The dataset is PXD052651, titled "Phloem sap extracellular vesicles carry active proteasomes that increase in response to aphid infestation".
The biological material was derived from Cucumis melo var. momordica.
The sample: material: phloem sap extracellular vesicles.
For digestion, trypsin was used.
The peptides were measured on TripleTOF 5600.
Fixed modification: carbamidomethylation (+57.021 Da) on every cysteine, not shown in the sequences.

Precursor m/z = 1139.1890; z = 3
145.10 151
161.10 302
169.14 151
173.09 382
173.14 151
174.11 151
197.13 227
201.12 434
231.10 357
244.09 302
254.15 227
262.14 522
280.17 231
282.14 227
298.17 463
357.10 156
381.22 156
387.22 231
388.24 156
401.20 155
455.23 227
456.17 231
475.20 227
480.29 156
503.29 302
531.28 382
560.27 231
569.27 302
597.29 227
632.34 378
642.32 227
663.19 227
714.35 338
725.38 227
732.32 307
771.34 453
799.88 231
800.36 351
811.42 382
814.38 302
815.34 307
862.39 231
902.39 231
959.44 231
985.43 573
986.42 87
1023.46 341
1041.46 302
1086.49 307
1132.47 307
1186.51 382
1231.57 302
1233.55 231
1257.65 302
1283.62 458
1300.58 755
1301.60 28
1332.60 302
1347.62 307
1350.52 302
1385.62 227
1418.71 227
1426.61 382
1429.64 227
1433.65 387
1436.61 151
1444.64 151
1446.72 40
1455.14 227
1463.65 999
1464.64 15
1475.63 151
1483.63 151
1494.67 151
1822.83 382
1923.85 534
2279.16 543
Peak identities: 262.14 y3 +TAA, 201.12 b2 +LS, 1023.46 b10, 1186.51 b11 +Y, 1300.58 b12 +N, 1463.65 b13 +Y, 732.32 b13++, 862.39 b15++ +YP, 1822.83 b16 +V, 1923.85 b17 +T, 1347.62 b24++, 1475.63 y14-NH3, 569.27 b6-H2O, 1455.14 b26-NH3++
Top candidate: LSGDDVGELHYNYYPVTPTTVDQEMTEVTAA (probable, 90%)
Error: +0.1 ppm; Explained intensity: 27%; Bond coverage: 10 of 30; Species: Cucumis melo; Order taken from the database: L1-S2, G3-H10, Y14-P15, P18-E24, M25-V28, T29-A31